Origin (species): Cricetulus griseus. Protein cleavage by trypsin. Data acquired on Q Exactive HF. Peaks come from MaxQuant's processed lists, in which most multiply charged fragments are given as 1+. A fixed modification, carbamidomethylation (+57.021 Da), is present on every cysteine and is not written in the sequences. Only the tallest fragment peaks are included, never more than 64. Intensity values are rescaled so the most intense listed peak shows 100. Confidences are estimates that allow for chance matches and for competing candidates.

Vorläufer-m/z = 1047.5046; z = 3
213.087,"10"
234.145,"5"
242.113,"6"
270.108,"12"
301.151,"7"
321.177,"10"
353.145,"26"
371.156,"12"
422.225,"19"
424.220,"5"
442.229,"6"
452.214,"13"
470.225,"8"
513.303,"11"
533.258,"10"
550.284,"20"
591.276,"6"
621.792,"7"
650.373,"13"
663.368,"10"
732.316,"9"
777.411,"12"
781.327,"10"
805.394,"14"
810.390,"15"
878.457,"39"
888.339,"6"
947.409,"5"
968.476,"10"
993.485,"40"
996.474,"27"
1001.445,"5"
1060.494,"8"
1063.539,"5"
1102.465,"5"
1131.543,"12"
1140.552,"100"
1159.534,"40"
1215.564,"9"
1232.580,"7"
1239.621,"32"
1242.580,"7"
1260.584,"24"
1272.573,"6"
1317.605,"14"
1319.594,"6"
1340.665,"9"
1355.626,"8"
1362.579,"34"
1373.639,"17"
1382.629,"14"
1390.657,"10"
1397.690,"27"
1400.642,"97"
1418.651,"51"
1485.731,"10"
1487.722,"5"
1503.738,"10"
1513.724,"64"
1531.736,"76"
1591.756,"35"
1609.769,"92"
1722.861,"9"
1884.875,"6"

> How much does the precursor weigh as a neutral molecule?
From (m/z − 1.00728) × 3 we get 3139.492 Da.

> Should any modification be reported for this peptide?
Negative.

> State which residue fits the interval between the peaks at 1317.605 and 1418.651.
Taking the difference yields 101.046, in agreement with threonine (T), residue mass 101.048.

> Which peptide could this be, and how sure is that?
KGDIVHCWYTGTLPDGTVFDTNIQTSSK (confidence 99%)

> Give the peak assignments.
- 1140.55: y10
- 1400.64: b12-H2O
- 1609.77: y15
- 1531.74: b13
- 1513.72: b13-H2O
- 1418.65: b12
- 1159.53: b9
- 993.49: y9
- 878.46: y8
- 1591.76: y15-H2O
- 1239.62: y11
- 996.47: b8
- 1397.69: y13
- 1260.58: b10
- 550.28: y5
- 422.23: y4
- 810.39: b7
- 805.39: y15^2
- 1317.61: b11
- 270.11: internal PDG
- 371.16: internal PDGT
- 777.41: y7
- 1131.54: a9
- 513.30: b5
- 321.18: y3
- 213.09: internal PD
- 1390.66: a12
- 968.48: a8
- 663.37: y6
- 1503.74: a13
- 533.26: y5-NH3
- 1722.86: y16
- 1340.67: y12
- 1355.63: y24-NH3^2
- 470.23: internal PDGTV
- 621.79: b10-H2O^2
- 1242.58: b10-H2O
- 301.15: b3
- 1884.88: b17-NH3
- 234.15: y2

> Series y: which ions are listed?
y2, y3, y4, y5, y6, y7, y8, y9, y10, y11, y12, y13, y15 and y16.

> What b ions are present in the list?
b3, b5, b7, b8, b9, b10, b11, b12 and b13.

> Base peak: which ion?
m/z: 1140.552 | Ion: y10 | Description: the last 10 residues (FDTNIQTSSK), charge 1+